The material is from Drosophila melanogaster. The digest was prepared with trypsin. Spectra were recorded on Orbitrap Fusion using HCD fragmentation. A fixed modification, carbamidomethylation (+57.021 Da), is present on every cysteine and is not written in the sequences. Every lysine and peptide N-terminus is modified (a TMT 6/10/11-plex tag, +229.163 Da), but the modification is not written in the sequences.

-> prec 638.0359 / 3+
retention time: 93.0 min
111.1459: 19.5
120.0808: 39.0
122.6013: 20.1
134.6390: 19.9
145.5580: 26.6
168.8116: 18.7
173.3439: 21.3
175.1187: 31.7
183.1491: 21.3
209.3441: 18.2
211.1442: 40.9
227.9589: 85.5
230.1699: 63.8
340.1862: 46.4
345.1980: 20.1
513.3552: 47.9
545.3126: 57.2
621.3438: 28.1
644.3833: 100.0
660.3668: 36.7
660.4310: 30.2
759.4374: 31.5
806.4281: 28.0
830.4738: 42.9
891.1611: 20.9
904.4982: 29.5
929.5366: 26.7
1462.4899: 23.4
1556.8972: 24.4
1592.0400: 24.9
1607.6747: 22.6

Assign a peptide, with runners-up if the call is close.
DSLVPLEVAVSEGLVR
Probability correct: 0.99
Runners-up: none

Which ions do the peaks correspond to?
175.1187 (y1); 660.3668 (y6); 759.4374 (y7); 830.4738 (y8); 929.5366 (y9); 345.1980 (b1); 545.3126 (b3); 644.3833 (b4); 340.1862 (internal PLE); 230.1699 (cleaved tag)